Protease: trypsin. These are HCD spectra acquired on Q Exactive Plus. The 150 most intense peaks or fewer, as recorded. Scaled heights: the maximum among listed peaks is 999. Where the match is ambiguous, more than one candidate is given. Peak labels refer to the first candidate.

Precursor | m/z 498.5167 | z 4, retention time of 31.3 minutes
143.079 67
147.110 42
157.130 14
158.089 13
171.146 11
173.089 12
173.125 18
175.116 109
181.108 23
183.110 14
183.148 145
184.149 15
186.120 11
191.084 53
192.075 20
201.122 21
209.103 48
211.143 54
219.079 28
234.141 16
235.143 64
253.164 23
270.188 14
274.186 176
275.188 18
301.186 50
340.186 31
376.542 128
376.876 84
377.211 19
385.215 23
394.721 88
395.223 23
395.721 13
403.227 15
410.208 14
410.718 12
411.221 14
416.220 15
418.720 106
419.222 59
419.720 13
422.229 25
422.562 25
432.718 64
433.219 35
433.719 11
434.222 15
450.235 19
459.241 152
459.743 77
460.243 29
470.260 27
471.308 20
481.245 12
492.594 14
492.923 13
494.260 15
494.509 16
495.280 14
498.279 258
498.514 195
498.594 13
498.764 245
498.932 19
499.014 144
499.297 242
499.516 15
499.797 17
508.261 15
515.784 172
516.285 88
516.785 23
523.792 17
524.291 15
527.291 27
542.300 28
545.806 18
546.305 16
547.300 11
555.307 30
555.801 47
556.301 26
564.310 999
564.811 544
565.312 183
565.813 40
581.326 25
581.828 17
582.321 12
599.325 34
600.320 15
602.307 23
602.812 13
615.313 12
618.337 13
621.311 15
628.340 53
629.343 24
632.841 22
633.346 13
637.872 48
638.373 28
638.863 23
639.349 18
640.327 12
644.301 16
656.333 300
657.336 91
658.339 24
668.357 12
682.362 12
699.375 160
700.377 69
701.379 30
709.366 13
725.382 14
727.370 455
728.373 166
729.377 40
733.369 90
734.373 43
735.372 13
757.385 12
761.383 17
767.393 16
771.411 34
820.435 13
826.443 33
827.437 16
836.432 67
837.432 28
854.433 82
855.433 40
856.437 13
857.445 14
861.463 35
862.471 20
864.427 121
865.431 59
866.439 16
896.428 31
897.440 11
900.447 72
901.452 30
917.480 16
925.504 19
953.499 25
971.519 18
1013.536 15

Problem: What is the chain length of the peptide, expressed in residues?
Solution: 18 residues in total.

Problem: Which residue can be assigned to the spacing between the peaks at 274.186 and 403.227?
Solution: They sit 129.041 apart, and that matches glutamate (E) (residue mass 129.043).

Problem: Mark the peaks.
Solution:
y1-NH3: 158.089
y1: 175.116
internal AH-CO: 181.108
internal PI-CO: 183.148
internal AH: 209.103
internal PI: 211.143
b2-NH3: 253.164
b2: 270.188
y2: 274.186
y2 iso1: 275.188
internal PIE: 340.186
y10³⁺: 376.542
y10³⁺ iso1: 376.876
y10³⁺ iso2: 377.211
y3-H2O: 385.215
y7²⁺: 394.721
y7²⁺ iso1: 395.223
y7²⁺ iso2: 395.721
y3: 403.227
internal PIEA: 411.221
y11³⁺: 422.229
y11³⁺ iso1: 422.562
b8²⁺: 432.718
b8²⁺ iso1: 433.219
b8²⁺ iso2: 433.719
y8-H2O²⁺: 450.235
y8²⁺: 459.241
y8²⁺ iso1: 459.743
y8²⁺ iso2: 460.243
b9²⁺: 481.245
precursor-NH3⁴⁺: 494.260
precursor-NH3⁴⁺ iso1: 494.509
precursor⁴⁺: 498.514
precursor⁴⁺ iso1: 498.764
precursor⁴⁺ iso2: 499.014
a5: 499.297
y9²⁺: 515.784
y9²⁺ iso1: 516.285
y9²⁺ iso2: 516.785
b5: 527.291
y4-NH3: 542.300
y10-H2O²⁺: 555.307
y10-NH3²⁺: 555.801
y10-NH3²⁺ iso1: 556.301
y10²⁺: 564.310
y10²⁺ iso1: 564.811
y10²⁺ iso2: 565.312
y10²⁺ iso3: 565.813
y5-NH3: 599.325
b11²⁺: 602.307
b11²⁺ iso1: 602.812
a6: 628.340
a6 iso1: 629.343
y11²⁺: 632.841
y11²⁺ iso1: 633.346
b6: 656.333
b6 iso1: 657.336
b6 iso2: 658.339
y12²⁺: 668.357
a7: 699.375
a7 iso1: 700.377
a7 iso2: 701.379
b7-H2O: 709.366
b7: 727.370
b7 iso1: 728.373
b7 iso2: 729.377
y14²⁺: 761.383
y7-NH3: 771.411
a8: 836.432
a8 iso1: 837.432
b8: 864.427
b8 iso1: 865.431
b8 iso2: 866.439
y8-NH3: 900.447
y8-NH3 iso1: 901.452
y8: 917.480
y9-NH3: 1013.536

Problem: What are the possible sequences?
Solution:
  LRAEGEAHPIEATGREVR [0.99]

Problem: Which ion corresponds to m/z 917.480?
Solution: m/z 917.480 is due to y8, that is, the last 8 residues (EATGREVR), charge 1+.